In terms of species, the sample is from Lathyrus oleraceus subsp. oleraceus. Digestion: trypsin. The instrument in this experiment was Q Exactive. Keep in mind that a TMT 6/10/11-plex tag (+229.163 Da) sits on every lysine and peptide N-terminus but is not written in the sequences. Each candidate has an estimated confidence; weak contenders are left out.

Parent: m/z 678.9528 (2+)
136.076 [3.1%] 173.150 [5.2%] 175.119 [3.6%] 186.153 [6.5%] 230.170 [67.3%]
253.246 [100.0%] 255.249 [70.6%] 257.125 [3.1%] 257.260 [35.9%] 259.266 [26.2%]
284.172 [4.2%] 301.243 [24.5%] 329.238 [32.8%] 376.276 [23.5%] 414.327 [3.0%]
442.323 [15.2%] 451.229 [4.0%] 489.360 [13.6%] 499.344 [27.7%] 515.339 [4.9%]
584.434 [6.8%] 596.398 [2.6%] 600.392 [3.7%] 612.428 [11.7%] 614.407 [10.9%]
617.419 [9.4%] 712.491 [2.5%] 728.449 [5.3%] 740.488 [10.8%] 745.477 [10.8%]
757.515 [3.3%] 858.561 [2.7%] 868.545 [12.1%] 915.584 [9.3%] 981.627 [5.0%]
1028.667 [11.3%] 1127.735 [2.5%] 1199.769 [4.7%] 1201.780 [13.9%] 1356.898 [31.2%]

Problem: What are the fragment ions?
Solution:
230.170: intact tag
301.243: a(1)
329.238: b(1)
376.276: y(1)
414.327: a(2)
442.323: b(2)
489.360: y(2)
499.344: b(3)
584.434: a(4)
600.392: y(3)-17
612.428: b(4)
617.419: y(3)
712.491: a(5)
728.449: y(4)-17
740.488: b(5)
745.477: y(4)
858.561: y(5)
868.545: b(6)
915.584: y(6)
981.627: b(7)
1028.667: y(7)
1356.898: parent

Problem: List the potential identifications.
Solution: VLGIQQIK
Probability: 98%

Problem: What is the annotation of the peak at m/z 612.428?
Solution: m/z 612.428, ion b(4), the first 4 residues (VLGI), charge 1+.

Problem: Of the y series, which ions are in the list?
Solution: y1, y2, y3, y4, y5, y6 and y7.

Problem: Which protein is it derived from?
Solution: 26S proteasome non-ATPase regulatory subunit 13 B (KIW84_024065, A0A9D4YEL6, Pisum sativum), residues 349 to 356; the same sequence is also encoded elsewhere (other genes: 1).

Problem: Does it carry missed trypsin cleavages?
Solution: None were missed.